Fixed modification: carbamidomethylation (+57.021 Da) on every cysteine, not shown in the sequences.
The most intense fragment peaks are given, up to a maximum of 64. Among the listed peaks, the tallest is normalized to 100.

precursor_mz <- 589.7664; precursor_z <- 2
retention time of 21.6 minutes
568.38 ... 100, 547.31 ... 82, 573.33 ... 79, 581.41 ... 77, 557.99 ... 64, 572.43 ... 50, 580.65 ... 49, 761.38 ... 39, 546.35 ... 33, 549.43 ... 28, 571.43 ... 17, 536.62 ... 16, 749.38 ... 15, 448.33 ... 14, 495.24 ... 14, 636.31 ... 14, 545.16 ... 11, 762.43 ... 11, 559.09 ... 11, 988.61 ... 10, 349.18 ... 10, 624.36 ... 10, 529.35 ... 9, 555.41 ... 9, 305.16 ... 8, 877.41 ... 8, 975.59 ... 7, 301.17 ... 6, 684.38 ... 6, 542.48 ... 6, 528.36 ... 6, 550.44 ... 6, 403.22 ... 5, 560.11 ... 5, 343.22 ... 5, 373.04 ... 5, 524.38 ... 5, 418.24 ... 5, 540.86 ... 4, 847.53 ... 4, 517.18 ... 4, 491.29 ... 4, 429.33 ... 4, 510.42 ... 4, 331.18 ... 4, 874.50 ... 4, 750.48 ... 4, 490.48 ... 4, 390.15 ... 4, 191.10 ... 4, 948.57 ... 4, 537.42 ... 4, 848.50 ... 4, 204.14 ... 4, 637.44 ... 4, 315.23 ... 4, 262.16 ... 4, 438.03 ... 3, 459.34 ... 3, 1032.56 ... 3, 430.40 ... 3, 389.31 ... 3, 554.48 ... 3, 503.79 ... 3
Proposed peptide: [Carbamyl]-M[Oxidation]NIHEYQGK
How sure: 0.90
PTMs: carbamylation on the N-terminus and oxidation on M1 | Mass error: -0.3 ppm | Share of listed intensity explained: 20% | Backbone bonds with an ion: 8 of 8 | Neutral mass: 1177.518 Da | Residues whose order the peaks leave open: none
Peak identities:
568.38 ... 100 [?], 547.31 ... 82 [?], 573.33 ... 79 [?], 581.41 ... 77 [?], 557.99 ... 64 [?], 572.43 ... 50 [?], 580.65 ... 49 [precursor-18^2], 761.38 ... 39 [y6], 546.35 ... 33 [?], 549.43 ... 28 [?], 571.43 ... 17 [?], 536.62 ... 16 [?], 749.38 ... 15 [?], 448.33 ... 14 [?], 495.24 ... 14 [y4], 636.31 ... 14 [?], 545.16 ... 11 [?], 762.43 ... 11 [y6 isotope], 559.09 ... 11 [?], 988.61 ... 10 [y8], 349.18 ... 10 [?], 624.36 ... 10 [y5], 529.35 ... 9 [?], 555.41 ... 9 [b4], 305.16 ... 8 [b2], 877.41 ... 8 [?], 975.59 ... 7 [b7], 301.17 ... 6 [?], 684.38 ... 6 [b5], 542.48 ... 6 [?], 528.36 ... 6 [?], 550.44 ... 6 [?], 403.22 ... 5 [?], 560.11 ... 5 [?], 343.22 ... 5 [?], 373.04 ... 5 [?], 524.38 ... 5 [?], 418.24 ... 5 [b3], 540.86 ... 4 [?], 847.53 ... 4 [b6], 517.18 ... 4 [?], 491.29 ... 4 [?], 429.33 ... 4 [?], 510.42 ... 4 [?], 331.18 ... 4 [?], 874.50 ... 4 [y7], 750.48 ... 4 [?], 490.48 ... 4 [?], 390.15 ... 4 [a3], 191.10 ... 4 [b1], 948.57 ... 4 [?], 537.42 ... 4 [?], 848.50 ... 4 [?], 204.14 ... 4 [y2], 637.44 ... 4 [?], 315.23 ... 4 [y3-17], 262.16 ... 4 [?], 438.03 ... 3 [?], 459.34 ... 3 [?], 1032.56 ... 3 [b8], 430.40 ... 3 [?], 389.31 ... 3 [?], 554.48 ... 3 [?], 503.79 ... 3 [?]

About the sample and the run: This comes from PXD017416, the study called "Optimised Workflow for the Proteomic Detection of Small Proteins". Material from Bacillus subtilis subsp. subtilis str. 168 was analysed. Sample details: strain: 168 trp+; material: cells; extract: Lys-C digest; method: LTQ Orbitrap Elite, CID. Fragmentation | CID. Low-resolution MS/MS; allow 0.5 m/z on fragment masses.